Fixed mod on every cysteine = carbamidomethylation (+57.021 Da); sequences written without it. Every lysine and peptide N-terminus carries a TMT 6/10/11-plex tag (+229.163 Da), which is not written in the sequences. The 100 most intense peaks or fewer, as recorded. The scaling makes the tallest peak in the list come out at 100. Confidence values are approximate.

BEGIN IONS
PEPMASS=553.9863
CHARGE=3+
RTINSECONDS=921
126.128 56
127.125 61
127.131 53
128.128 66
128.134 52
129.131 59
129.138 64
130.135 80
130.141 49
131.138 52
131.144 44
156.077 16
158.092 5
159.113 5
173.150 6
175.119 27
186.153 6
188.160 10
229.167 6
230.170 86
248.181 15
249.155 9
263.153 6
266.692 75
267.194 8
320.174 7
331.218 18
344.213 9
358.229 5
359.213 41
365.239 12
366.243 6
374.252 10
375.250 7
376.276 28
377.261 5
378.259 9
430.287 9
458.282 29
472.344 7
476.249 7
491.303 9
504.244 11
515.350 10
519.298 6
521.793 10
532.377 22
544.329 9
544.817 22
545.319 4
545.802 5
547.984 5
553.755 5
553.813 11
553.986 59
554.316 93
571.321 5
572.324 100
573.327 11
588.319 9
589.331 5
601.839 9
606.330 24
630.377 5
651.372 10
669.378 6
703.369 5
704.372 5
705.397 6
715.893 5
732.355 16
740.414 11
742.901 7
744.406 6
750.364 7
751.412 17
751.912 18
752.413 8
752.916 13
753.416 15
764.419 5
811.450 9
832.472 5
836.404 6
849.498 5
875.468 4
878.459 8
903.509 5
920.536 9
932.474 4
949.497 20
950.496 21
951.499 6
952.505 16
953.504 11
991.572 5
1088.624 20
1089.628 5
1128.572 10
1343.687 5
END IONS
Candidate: EVNPAATTDKR
Estimated confidence: confident
Not ruled out: nothing close
Modified residues: only the fixed ones; Formula: C65[13C]8H124N18[15N]2O23; Precursor error: +0.8 ppm; Matched intensity: 73%; Backbone bonds with an ion: 8 of 10; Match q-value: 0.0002; Protein's organism: Rattus norvegicus; Residues whose order the peaks leave open: T7-D9
Peak annotations: reporter ion = 126.13 | reporter ion = 127.13 | reporter ion = 127.13 | reporter ion = 128.13 | reporter ion = 128.13 | reporter ion = 129.13 | reporter ion = 129.14 | reporter ion = 130.14 | reporter ion = 130.14 | reporter ion = 131.14 | reporter ion = 131.14 | y1-NH3 = 158.09 | y1 = 175.12 | intact tag = 230.17 | y2^2+ = 266.69 | y2^2+ isotope = 267.19 | a1 = 331.22 | b1 = 359.21 | a2 = 430.29 | b2 = 458.28 | y2-NH3 = 515.35 | y2 = 532.38 | a3 = 544.33 | y8^2+ = 544.82 | y8^2+ isotope = 545.32 | precursor-H2O^3+ = 547.98 | precursor^3+ = 553.99 | precursor^3+ isotope = 554.32 | b3 = 572.32 | b3 isotope = 573.33 | y9^2+ = 601.84 | y3-NH3 = 630.38 | y10^2+ = 651.37 | b4 = 669.38 | b5 = 740.41 | b6 = 811.45 | y5-NH3 = 832.47 | y5 = 849.50 | y6-NH3 = 903.51 | y6 = 920.54 | y7 = 991.57 | y8 = 1088.62 | y8 isotope = 1089.63 | b9 = 1128.57

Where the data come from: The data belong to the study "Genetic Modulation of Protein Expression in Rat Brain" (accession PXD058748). The sample derives from Rattus norvegicus. Proteolysis: trypsin. Spectra were acquired by HCD fragmentation; the instrument was Orbitrap Fusion.